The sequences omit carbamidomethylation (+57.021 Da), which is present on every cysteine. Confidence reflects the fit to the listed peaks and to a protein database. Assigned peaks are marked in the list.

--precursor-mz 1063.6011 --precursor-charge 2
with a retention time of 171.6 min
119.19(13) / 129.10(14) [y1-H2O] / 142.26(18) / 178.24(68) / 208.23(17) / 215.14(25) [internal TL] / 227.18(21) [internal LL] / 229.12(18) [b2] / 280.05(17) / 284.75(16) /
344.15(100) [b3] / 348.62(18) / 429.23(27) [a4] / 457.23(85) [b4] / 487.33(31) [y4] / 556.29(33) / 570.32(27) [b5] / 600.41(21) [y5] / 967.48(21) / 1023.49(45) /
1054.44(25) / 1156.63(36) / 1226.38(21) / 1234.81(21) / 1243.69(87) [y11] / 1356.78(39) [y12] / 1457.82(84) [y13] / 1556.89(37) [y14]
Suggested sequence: IDDLLVTLSNLEAEINLLK 0.99
Formula: C95H164N22O32; Calculated mass: 2125.1882 Da; Share of listed intensity explained: 63%; Backbone bonds with an ion: 9 of 18; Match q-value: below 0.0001; Protein: Intermediate filament protein ifa-2 (mua-6, O02365); Protein positions: 174-192; Protein's organism: Caenorhabditis elegans; Measured neutral mass: 2125.188 Da; Stretches of unproven order: I1-D2, S9-E14, N16-K19

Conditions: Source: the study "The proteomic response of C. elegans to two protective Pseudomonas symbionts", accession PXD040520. Species: Caenorhabditis elegans. Experimental condition: material: whole body; genotype: wild type; treatment: Escherichia coli OP50 (control); time: 12 h post L4 (young adult); medium: peptone-free medium plates. Proteolysis: trypsin. Recorded with HCD fragmentation (instrument: Orbitrap Fusion Lumos).